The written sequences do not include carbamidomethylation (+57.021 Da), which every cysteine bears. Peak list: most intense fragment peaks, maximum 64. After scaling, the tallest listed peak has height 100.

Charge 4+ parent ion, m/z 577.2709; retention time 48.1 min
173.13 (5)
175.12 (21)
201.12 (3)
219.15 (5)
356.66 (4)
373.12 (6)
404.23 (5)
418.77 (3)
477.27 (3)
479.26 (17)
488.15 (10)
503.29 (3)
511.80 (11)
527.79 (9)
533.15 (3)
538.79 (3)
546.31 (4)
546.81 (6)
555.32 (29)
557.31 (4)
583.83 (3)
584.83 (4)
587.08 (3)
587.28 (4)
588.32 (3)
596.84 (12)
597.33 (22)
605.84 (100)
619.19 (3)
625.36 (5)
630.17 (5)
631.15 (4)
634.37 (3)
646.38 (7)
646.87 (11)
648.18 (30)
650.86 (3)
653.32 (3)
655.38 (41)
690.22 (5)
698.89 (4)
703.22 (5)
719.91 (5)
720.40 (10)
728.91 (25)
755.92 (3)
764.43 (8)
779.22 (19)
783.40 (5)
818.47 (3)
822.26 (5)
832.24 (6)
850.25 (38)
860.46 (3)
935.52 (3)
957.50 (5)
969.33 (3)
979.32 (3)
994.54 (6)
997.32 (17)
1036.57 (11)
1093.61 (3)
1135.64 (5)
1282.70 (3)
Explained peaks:
- VT-CO internal, 173.13
- y1, 175.12
- VT internal, 201.12
- b3, 373.12
- y10 3+, 404.23
- y6 2+, 418.77
- PDCD internal, 488.15
- y8-NH3 2+, 503.29
- y8 2+, 511.80
- b4, 533.15
- y9-H2O 2+, 546.31
- y9-NH3 2+, 546.81
- y9 2+, 555.32
- y10-H2O 2+, 596.84
- y10-NH3 2+, 597.33
- y10 2+, 605.84
- PDCDM internal, 619.19
- b5-H2O, 630.17
- y11-H2O 2+, 646.38
- y11-NH3 2+, 646.87
- b5, 648.18
- y11 2+, 655.38
- PDCDMA internal, 690.22
- y12-H2O 2+, 719.91
- y12-NH3 2+, 720.40
- y12 2+, 728.91
- y13-NH3 2+, 755.92
- y13 2+, 764.43
- b6, 779.22
- a7, 822.26
- b7-H2O, 832.24
- b7, 850.25
- a8, 969.33
- b8-H2O, 979.32
- b8, 997.32
Interpretation: CPDCDMAFVTSGELVRHRR
Probability: 98%
Next best: none found
Mods: only the fixed ones
Chemical formula: C94H152N32O30S3
Monoisotopic mass: 2305.0514 Da
Mass error: +1.3 ppm
Backbone bonds with an ion: 11 of 18
Protein: Transcriptional repressor CTCF (CTCF, P49711)
Protein's organism: Homo sapiens
Residues whose order the peaks leave open: C1-D3, G12-E13, L14-R18

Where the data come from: Sample: Homo sapiens. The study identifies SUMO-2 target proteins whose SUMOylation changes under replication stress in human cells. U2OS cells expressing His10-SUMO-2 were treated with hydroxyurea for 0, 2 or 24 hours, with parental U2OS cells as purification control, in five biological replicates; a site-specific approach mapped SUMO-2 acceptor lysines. Recorded for this sample: strain: U2OS; treatment: hydroxyurea; time: 24 h; extract: His10-SUMO-2 conjugate purification (denaturing). Digestion was done with trypsin. The fragments were produced by HCD.